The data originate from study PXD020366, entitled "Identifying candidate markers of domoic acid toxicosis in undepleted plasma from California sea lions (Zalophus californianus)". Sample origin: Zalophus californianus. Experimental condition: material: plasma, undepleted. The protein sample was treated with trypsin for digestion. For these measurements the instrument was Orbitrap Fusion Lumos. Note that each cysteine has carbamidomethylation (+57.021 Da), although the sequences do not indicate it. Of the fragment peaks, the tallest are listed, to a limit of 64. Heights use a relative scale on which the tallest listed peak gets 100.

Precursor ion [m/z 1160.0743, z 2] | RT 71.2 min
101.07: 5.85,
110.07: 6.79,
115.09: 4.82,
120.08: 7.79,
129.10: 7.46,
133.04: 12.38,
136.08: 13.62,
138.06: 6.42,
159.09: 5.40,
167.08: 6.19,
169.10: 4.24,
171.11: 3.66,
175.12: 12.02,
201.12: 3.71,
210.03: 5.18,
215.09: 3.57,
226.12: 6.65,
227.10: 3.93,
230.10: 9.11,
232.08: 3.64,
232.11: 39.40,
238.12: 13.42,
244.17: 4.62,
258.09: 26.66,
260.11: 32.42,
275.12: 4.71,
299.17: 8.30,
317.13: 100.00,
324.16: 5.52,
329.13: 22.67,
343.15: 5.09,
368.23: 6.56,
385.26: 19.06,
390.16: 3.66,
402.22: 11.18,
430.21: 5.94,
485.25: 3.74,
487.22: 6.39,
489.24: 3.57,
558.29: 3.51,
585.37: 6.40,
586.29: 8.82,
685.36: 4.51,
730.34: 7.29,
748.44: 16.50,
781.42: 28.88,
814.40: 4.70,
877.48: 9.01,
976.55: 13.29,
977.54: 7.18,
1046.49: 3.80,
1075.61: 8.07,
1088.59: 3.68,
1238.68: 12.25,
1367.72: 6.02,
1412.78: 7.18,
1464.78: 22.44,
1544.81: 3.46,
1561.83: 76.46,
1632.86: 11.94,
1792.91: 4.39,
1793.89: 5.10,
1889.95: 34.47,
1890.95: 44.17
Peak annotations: 175.12 y1, 385.26 y3, 585.37 y5, 748.44 y6, 877.48 y7, 976.55 y8, 1075.61 y9, 1238.68 y10, 1367.72 y11, 1464.78 y12, 1561.83 y13, 781.42 y13²⁺, 1632.86 y14, 1792.91 y15, 1889.95 y16, 260.11 b2, 317.13 b3, 430.21 b4, 368.23 y3-NH3, 1544.81 y13-NH3, 133.04 a1, 232.11 a2, 402.22 a4, 169.10 int AP, 171.11 int GL, 201.12 int SI, 227.10 int PE, 230.10 int PC-CO, 232.08 int CA, 258.09 int PC, 324.16 int PPE, 329.13 int PCA, 390.16 int PEY, 487.22 int PPEY, 489.24 int PEYV, 586.29 int PPEYV, 685.36 int PPEYVV, 136.08 immonium Y, 1890.95 y16 iso1
Suggested sequence: CVGLPCAPPEYVVEYSIPLR [firm]
PTMs: only the fixed ones
Formula: C105H163N25O30S2
Theoretical neutral mass: 2318.1439 Da
Mass error: -4.3 ppm
Intensity explained: 82%
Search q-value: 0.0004
Protein: Complement factor H isoform X1 (CFH, A0A6P9ETT6)
Residues: 646-665
Precursor neutral mass: 2318.134 Da
Stretches of unproven order: C1-V2, S16-I17, P18-L19